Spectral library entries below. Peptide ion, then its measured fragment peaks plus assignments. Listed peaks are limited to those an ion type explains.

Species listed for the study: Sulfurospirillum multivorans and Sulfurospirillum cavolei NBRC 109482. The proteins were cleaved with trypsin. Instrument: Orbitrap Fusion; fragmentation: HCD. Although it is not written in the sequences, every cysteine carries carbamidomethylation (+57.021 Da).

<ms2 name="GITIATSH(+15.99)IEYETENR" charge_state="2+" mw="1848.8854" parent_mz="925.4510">
<mzs>143.118 171.113 175.119 187.144 215.139 254.150 272.160 286.176 289.162 357.249 367.234 385.244 413.178 418.204 428.287 438.271 456.282 519.252 648.295 697.813 724.327 733.331 780.869 811.359 831.393 940.401 1053.486 1189.512 1206.538 1293.572 1394.619 1447.646 1465.656 1578.741</mzs>
<intensities>18 20 11 22 16 59 75 7 21 7 33 13 11 10 10 12 9 37 32 17 39 9 10 49 7 31 27 28 20 48 100 16 82 9</intensities>
<label>"a2" "b2" "y1" "int. IT-CO" "int. IT" "b3-H2O" "b3" "int. TIA" "y2" "a4" "b4-H2O" "b4" "int. ATSH(+15.99)" "y3" "a5" "b5-H2O" "b5" "y4" "y5" "y11++" "y12-H2O++" "y12++" "y13-H2O++" "y6" "y14-H2O++" "y7" "y8" "y9-NH3" "y9" "y10" "y11" "y12-H2O" "y12" "y13"</label>
</ms2>
Reliability: 90%

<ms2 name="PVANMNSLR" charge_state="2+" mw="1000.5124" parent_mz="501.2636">
<mzs>143.118 169.134 171.113 173.129 175.119 186.088 197.129 201.124 268.166 288.203 375.235 382.209 472.252 489.279 492.751 620.320 717.337 734.363 787.390 788.374 805.400 887.442 904.469</mzs>
<intensities>1 70 1 2 7 1 27 1 7 2 3 2 2 7 1 9 2 22 1 6 100 2 30</intensities>
<label>"int. VA-CO" "a2" "int. VA" "int. SL-CO" "y1" "int. AN" "b2" "int. SL" "b3" "y2" "y3" "b4" "y4-NH3" "y4" "p-NH3++" "y5" "y6-NH3" "y6" "y7-H2O" "y7-NH3" "y7" "y8-NH3" "y8"</label>
</ms2>
Reliability: 99%

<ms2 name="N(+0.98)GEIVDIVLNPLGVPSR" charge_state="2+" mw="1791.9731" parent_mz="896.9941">
<mzs>173.056 175.119 274.103 302.098 328.187 359.204 387.187 397.172 415.182 458.272 486.256 514.251 515.294 611.268 629.279 724.352 725.431 742.363 839.474 841.432 952.558 954.514 1051.627 1164.711 1279.738 1378.807</mzs>
<intensities>10 12 8 99 18 94 26 8 63 11 19 29 21 18 42 10 100 41 84 26 95 7 99 33 87 46</intensities>
<label>"b2" "y1" "a3" "b3" "int. IVD" "y3" "a4" "b4-H2O" "b4" "y4" "a5" "b5" "y5" "b6-H2O" "b6" "b7-H2O" "y7" "b7" "y8" "b8" "y9" "b9" "y10" "y11" "y12" "y13"</label>
</ms2>
Reliability: 99%